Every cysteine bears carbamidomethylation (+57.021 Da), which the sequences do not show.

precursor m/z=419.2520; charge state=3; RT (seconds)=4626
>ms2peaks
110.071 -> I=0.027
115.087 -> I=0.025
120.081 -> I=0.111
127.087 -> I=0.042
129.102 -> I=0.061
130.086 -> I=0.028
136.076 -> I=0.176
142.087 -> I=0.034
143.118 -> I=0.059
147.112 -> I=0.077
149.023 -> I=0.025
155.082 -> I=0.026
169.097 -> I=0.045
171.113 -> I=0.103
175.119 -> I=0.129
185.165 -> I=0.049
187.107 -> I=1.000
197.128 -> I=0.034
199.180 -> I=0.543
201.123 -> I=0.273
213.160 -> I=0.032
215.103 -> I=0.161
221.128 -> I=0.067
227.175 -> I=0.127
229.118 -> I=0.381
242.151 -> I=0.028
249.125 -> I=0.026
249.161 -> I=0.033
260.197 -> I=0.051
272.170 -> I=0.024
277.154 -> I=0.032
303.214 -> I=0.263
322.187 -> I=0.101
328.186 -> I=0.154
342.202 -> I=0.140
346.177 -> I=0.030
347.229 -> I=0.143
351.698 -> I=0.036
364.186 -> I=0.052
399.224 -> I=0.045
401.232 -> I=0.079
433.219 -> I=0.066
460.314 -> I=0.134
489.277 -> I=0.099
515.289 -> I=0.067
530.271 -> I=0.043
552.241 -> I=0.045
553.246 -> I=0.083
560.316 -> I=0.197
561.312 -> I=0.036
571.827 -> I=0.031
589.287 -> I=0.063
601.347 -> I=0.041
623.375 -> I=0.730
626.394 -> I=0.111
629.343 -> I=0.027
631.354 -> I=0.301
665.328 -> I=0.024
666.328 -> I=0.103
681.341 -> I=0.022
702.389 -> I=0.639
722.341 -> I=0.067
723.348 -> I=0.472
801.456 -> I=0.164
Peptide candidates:
#1 LLDLVAAAADKR - 0.99
Chemical formula: C55H98N16O17; Calculated monoisotopic mass: 1254.7296 Da; Cleavages seen: 10 of 11; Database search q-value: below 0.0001; Precursor neutral mass: 1254.734 Da; Residues whose order the peaks leave open: A9-D10
Peak assignments:
ion	m/z
y(1)	175.12
a(2)	199.18
b(2)	227.18
int VAA	242.15
y(2)	303.21
int DLV	328.19
b(3)	342.20
y(7)++	351.70
int DLVA	399.22
y(8)++	401.23
y(4)	489.28
y(10)++	515.29
y(5)	560.32
y(11)++	571.83
y(6)	631.35
y(7)	702.39
y(8)	801.46
Another precursor seems to contribute: RFEPVPQLLR (3+, m/z 418.92): b(3) 433.22, b(4) 530.27, y(5) 626.39, b(5) 629.34

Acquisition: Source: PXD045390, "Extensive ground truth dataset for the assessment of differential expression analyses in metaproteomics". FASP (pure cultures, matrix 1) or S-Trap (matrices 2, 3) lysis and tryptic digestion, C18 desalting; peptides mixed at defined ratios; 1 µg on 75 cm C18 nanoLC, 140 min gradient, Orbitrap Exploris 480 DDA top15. The protein sample was treated with trypsin for digestion. The instrument was Orbitrap Exploris 480, and the fragmentation method was HCD.